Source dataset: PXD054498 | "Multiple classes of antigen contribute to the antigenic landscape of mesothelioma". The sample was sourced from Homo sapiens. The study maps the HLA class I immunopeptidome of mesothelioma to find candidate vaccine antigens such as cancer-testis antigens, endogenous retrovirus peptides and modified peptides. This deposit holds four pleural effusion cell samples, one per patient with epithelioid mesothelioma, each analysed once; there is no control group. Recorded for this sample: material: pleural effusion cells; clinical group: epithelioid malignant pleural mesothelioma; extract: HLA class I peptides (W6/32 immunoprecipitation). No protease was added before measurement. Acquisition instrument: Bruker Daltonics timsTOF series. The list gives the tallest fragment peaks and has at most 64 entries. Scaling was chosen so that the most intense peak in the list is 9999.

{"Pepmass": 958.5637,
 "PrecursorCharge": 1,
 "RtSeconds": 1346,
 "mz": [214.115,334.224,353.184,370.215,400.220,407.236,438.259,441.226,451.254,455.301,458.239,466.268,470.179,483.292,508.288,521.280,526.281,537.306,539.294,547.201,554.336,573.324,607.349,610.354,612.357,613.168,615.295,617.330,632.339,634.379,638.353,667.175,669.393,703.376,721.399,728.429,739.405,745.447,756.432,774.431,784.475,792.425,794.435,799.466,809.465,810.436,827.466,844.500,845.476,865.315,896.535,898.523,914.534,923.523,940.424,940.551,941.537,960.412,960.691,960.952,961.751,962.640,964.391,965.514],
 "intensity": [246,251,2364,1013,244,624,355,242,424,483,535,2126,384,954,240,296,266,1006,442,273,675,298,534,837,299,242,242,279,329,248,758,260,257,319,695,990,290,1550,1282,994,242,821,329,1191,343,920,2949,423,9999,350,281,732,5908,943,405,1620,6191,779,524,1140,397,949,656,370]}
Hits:
1) NVRIATTAL (prob. 99%)
Modified residues: none | Elemental formula: C41H75N13O13 | Precursor error: -4.5 ppm | Explained intensity: 40% | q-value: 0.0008 | Neutral mass: 957.556 Da | Residues whose order the peaks leave open: none
Explained peaks: [(214.12, "b2"), (370.22, "b3"), (455.30, "a4"), (466.27, "b4-NH3"), (483.29, "b4"), (537.31, "b5-NH3"), (554.34, "b5"), (638.35, "b6-NH3"), (728.43, "y7-NH3"), (739.41, "b7-NH3"), (745.45, "y7"), (756.43, "b7"), (799.47, "a8"), (809.47, "b8-H2O"), (810.44, "b8-NH3"), (827.47, "b8"), (844.50, "y8"), (940.55, "p-H2O"), (941.54, "p-NH3")]